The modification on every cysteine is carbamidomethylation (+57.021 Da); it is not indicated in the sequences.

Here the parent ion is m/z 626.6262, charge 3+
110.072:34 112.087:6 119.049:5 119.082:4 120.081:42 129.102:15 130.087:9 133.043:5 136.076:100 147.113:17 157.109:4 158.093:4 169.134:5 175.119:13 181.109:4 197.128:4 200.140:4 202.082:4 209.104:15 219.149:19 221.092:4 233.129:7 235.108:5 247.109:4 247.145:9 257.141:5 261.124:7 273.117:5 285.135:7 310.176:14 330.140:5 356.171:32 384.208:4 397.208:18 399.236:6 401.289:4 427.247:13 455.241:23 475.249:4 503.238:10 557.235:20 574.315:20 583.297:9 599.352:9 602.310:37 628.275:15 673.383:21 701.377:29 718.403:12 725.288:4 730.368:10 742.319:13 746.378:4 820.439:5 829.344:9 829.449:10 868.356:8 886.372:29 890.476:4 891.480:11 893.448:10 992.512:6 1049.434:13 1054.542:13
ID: VFAHFVQYGSNACSYK (0.99)
Mass error: +0.1 ppm
Intensity explained: 76%
Precursor neutral mass: 1876.857 Da
Assignments: immonium H = 110.072; immonium F = 120.081; y1-H2O = 129.102; y1-NH3 = 130.087; immonium C(cam) = 133.043; immonium Y = 136.076; y1 = 147.113; int(AH-CO) = 181.109; int(SN) = 202.082; int(AH) = 209.104; a2 = 219.149; int(YG) = 221.092; b2 = 247.145; int(HF-CO) = 257.141; int(SNA) = 273.117; int(HF) = 285.135; y2 = 310.176; int(GSNA) = 330.140; int(FAH) = 356.171; y3 = 397.208; a4 = 427.247; b4 = 455.241; int(FAHF) = 503.238; y4 = 557.235; a5 = 574.315; b5 = 602.310; y5 = 628.275; a6 = 673.383; b6 = 701.377; y6-NH3 = 725.288; y6 = 742.319; y7 = 829.344; y8-H2O = 868.356; y8 = 886.372; y9 = 1049.434

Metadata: The study covers Spodoptera frugiperda and Trichoplusia ni. Sample conditions: strain: Sf21; material: cells; extract: tryptic peptides, high pH reversed-phase prefractionated; method: MaxQuant Andromeda peak list, HCD FTMS. The peptides result from digestion with trypsin. Where isotope peaks gave a fragment's charge, it was converted to its singly charged m/z.